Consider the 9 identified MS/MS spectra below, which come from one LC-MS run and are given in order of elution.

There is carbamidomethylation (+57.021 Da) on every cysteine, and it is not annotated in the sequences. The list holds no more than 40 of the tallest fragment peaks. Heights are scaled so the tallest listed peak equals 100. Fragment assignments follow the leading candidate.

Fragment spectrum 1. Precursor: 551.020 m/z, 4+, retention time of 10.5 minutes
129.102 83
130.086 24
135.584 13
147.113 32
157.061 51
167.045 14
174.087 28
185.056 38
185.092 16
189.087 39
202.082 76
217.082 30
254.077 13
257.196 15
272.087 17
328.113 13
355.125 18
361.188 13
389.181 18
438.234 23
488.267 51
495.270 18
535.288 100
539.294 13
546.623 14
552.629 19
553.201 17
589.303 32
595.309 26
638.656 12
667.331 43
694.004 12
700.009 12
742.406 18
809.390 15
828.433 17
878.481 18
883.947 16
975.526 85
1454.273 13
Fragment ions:
147.11,y1 +K
438.23,y4 +SGF
535.29,y5 +P
878.48,y8 +SQK
975.53,y9 +P
488.27,y9(2+)
742.41,y13(2+)
495.27,y13(3+)
595.31,y16(3+) +EGN
667.33,y18(3+) +SE
202.08,b2 +SN
129.10,y1-18
130.09,y1-17
883.95,y16-17(2+)
185.06,b2-17
272.09,b3-17
174.09,a2
185.09,int PS
189.09,int SE-28
217.08,int SE
257.20,int KK
389.18,int PSGF
Matches: {"SNSEEGNHDKKPSQKPSGFK": 0.90}
Formula: C92H145N29O34
Explained intensity: 72%
Species: Homo sapiens

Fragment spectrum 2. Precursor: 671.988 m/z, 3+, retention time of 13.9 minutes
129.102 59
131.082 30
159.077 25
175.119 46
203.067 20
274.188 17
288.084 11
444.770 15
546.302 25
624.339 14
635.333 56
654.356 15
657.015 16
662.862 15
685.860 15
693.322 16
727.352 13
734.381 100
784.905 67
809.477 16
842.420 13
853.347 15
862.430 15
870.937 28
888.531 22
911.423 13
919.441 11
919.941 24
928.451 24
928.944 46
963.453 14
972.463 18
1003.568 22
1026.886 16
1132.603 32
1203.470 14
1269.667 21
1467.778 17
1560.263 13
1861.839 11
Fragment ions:
175.12,y1 +R
546.30,y4 +NKE
888.53,y7 +LTK
444.77,y7(2+)
1003.57,y8 +D
1132.60,y9 +E
1269.67,y10 +H
635.33,y10(2+)
685.86,y11(2+) +T
1467.78,y12 +P
734.38,y12(2+)
784.91,y13(2+) +T
842.42,y14(2+) +D
870.94,y15(2+) +G
928.45,y16(2+) +N(deam)
159.08,b2 +AS
862.43,y15-17(2+)
919.44,y16-18(2+)
919.94,y16-17(2+)
963.45,y17-17(2+)
911.42,b17-18(2+)
131.08,a2
203.07,int SN(deam)
288.08,int N(deam)GD
693.32,int PTHEDL
Matches: {"ASN(deam)GDTPTHEDLTKNKER": 0.99}
Formula: C81H132N26O34
Explained intensity: 70%
Species: Homo sapiens

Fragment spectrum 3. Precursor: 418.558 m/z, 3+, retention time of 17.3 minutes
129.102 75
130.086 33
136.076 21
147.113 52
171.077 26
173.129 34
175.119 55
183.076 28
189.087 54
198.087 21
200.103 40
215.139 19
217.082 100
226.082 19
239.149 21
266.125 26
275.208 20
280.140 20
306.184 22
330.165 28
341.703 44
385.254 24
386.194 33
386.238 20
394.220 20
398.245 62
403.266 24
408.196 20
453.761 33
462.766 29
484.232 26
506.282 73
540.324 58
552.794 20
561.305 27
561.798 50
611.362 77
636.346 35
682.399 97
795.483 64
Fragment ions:
147.11,y1 +K
275.21,y2 +K
403.27,y3 +Q
540.32,y4 +H
611.36,y5 +A
306.18,y5(2+)
682.40,y6 +A
341.70,y6(2+)
795.48,y7 +L
398.25,y7(2+)
462.77,y8(2+) +E
506.28,y9(2+) +S
129.10,y1-18
130.09,y1-17
385.25,y3-18
386.24,y3-17
453.76,y8-18(2+)
561.31,y10-18(2+)
561.80,y10-17(2+)
226.08,b2-17
189.09,int SE-28
217.08,int SE
266.13,int HQ
280.14,int AAH
330.17,int SEL
394.22,int HQK
408.20,int AAHQ
Matches: {"(carb)-AQSELAAHQKK": 0.99}
Formula: C52H88N18O18
Explained intensity: 76%
Species: Homo sapiens

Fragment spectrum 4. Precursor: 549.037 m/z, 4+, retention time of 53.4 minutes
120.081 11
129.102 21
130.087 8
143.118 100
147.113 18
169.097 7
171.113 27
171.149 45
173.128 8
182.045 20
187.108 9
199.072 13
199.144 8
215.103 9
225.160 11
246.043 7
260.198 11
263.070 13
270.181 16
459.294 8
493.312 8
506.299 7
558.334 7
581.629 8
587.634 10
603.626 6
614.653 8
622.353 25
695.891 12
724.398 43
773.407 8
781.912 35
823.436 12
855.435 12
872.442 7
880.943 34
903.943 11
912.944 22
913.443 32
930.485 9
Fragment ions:
147.11,y1 +K
260.20,y2 +L
459.29,y4 +AQ
493.31,y8(2+)
622.35,y10(2+) +EE
695.89,y11(2+) +F
724.40,y12(2+) +G
781.91,y13(2+) +D
855.44,y14(2+) +M(ox)
912.94,y15(2+) +D
171.11,b2 +GL
270.18,b3 +V
129.10,y1-18
130.09,y1-17
773.41,y13-17(2+)
823.44,y14-64(2+)
880.94,y15-64(2+)
903.94,y15-18(2+)
143.12,a2
171.15,int VV-28
187.11,int VD-28
199.14,int VV
215.10,int VD
263.07,int DM(ox)
120.08,immonium F
913.44,y15(2+) 13C
Matches: {"GLVVDM(ox)DGFEEERKLAQLK": 0.99}
Formula: C95H157N25O32S
Explained intensity: 81%
Species: Homo sapiens

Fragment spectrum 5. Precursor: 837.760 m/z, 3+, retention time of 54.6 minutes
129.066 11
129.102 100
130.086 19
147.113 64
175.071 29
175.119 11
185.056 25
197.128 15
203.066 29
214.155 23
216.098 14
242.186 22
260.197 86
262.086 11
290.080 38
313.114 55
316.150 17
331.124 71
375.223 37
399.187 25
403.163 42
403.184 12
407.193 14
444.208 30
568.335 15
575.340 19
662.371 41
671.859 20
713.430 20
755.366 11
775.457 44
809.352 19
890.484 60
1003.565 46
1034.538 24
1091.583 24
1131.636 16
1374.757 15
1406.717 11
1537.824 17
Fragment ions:
147.11,y1 +K
260.20,y2 +L
375.22,y3 +D
575.34,y5 +TV
662.37,y6 +S
775.46,y7 +L
890.48,y8 +D
1003.57,y9 +I
1131.64,y10 +Q
1374.76,y12 +DK
1537.82,y13 +Y
1034.54,y17(2+)
203.07,b2 +DS
331.12,b3 +Q
444.21,b4 +I
129.10,y1-18
130.09,y1-17
242.19,y2-18
185.06,b2-18
313.11,b3-18
175.07,a2
216.10,int SQ
262.09,int CE-28
290.08,int CE
316.15,int DLS
403.16,int ICE
403.18,int STVD
407.19,int KYD
Matches: {"DSQICELKYDKQIDLSTVDLK": 0.99}
Formula: C108H179N27O39S
Explained intensity: 83%
Species: Homo sapiens

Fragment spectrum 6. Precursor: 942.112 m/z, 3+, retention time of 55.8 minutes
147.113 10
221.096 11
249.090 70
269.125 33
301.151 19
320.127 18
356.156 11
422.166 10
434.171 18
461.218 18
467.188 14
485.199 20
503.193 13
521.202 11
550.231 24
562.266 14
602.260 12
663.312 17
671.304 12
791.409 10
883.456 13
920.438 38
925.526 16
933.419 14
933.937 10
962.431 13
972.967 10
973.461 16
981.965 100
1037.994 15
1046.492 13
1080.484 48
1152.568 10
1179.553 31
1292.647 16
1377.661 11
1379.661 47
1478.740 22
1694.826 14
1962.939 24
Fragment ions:
147.11,y1 +K
550.23,y4 +CNE
663.31,y5 +L
791.41,y6 +K
920.44,y7 +E
1080.48,y8 +C
1179.55,y9 +V
1292.65,y10 +L
1379.66,y11 +S
1478.74,y12 +V
1694.83,y14 +SE
1962.94,y17 +PGN
981.97,y17(2+)
1046.49,y18(2+) +E
1152.57,y20(2+) +VL
249.09,b2 +M(ox)T
320.13,b3 +A
434.17,b4 +N
521.20,b5 +S
972.97,y17-18(2+)
973.46,y17-17(2+)
1037.99,y18-17(2+)
503.19,b5-18
602.26,b6-18
221.10,a2
269.13,int PGN
301.15,int NSV
356.16,int PGNS
485.20,int PGNSE
Matches: {"M(ox)TANSVLEPGNSEVSLVCEKLCNEK": 0.99}
Formula: C115H194N32O44S3
Explained intensity: 83%
Species: Homo sapiens

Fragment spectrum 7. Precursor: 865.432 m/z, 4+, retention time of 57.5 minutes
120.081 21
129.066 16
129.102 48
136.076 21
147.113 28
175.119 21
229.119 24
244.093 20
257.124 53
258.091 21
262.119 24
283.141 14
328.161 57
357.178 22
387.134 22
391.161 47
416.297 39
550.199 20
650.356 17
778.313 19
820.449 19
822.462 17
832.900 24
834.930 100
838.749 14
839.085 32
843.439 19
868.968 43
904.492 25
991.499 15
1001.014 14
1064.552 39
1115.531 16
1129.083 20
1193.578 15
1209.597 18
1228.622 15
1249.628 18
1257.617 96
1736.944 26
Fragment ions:
147.11,y1 +K
416.30,y3 +LR
904.49,y8
820.45,y14(2+)
1736.94,y15 +P
868.97,y15(2+)
1064.55,y18(2+) +YVE
1129.08,y19(2+) +E
1257.62,y21(2+) +PC
838.75,y21(3+)
129.07,b2 +GA
257.12,b3 +Q
328.16,b4 +A
129.10,y1-18
229.12,int VE
244.09,int NE
258.09,int PC
262.12,int FN
357.18,int NEL
387.13,int PCE
391.16,int FNE
550.20,int PCEY
778.31,int PCEYVE
120.08,immonium F
136.08,immonium Y
839.09,y21(3+) 13C
Matches: {"GAQAIFNELPCEYVEPHELKEVSQTGDLRK isolated at M+1": 0.90}
Formula: C151H237N41O50S
Explained intensity: 72%
Species: Homo sapiens

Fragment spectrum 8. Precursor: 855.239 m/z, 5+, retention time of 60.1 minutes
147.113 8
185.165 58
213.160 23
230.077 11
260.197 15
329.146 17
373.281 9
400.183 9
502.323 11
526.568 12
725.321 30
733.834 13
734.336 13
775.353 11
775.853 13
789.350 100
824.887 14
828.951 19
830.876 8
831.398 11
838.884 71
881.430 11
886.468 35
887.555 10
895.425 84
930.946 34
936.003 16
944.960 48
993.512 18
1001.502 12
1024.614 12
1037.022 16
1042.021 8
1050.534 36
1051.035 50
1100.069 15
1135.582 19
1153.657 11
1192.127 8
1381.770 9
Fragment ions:
147.11,y1 +K
260.20,y2 +L
373.28,y3 +I
502.32,y4 +E
887.56,y8
1024.61,y9 +H
1153.66,y10 +E
1381.77,y12 +DI
828.95,y14(2+) +FQ
886.47,y15(2+) +D
936.00,y16(2+) +V
993.51,y17(2+) +D
1050.53,y18(2+) +N
1100.07,y19(2+) +V
1135.58,y20(2+) +A
1192.13,y21(2+) +L
213.16,b2 +VI
831.40,b16(2+)
895.43,b17(2+) +Q
944.96,b18(2+) +V
1001.50,b19(2+) +L
1037.02,b20(2+) +A
1042.02,y18-17(2+)
185.17,a2
230.08,int ND
329.15,int VND
400.18,int GDQV
1051.04,y18(2+) 13C
Matches: {"VIPDSDAHRAGLQEGDQVLAVNDVDFQDIEHSKAVEILK isolated at M+1": 0.90}
Formula: C185H296N52O64
Explained intensity: 64%
Species: Homo sapiens

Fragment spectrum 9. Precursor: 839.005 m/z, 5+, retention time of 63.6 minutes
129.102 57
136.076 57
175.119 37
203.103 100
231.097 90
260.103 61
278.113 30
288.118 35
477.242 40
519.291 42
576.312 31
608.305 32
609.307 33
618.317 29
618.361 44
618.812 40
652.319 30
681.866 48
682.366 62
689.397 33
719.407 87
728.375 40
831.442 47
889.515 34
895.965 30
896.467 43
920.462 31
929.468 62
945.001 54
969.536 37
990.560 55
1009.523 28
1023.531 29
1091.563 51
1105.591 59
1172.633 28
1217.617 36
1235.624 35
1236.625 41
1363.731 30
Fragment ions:
519.29,y4
618.36,y5 +V
719.41,y6 +T
889.52,y8 +GI
990.56,y9 +T
1105.59,y10 +D
681.87,y13(2+) +GSI
831.44,y16(2+) +GLE
895.97,y17(2+) +E
1091.56,y20(2+) +PFF
1023.53,y28(3+)
231.10,b2 +TE
288.12,b3 +G
129.10,y1-18
203.10,a2
136.08,immonium Y
682.37,y13(2+) 13C
896.47,y17(2+) 13C
Matches: {"TEGTQEADQYADEKTKDVPFFEGLEGSIDTGITVSREK": 0.90}
Formula: C180H280N46O69
Explained intensity: 54%
Species: Homo sapiens

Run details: The origin of the sample is Homo sapiens. The sample: clinical group: histologically normal; time: fetal; material: ovary; extract: basic reversed-phase peptide fractionation; method: basic reversed-phase fractionation, LTQ Orbitrap Elite; fraction: 09. Peptides were generated by digestion with trypsin. Tandem mass spectra were obtained by HCD.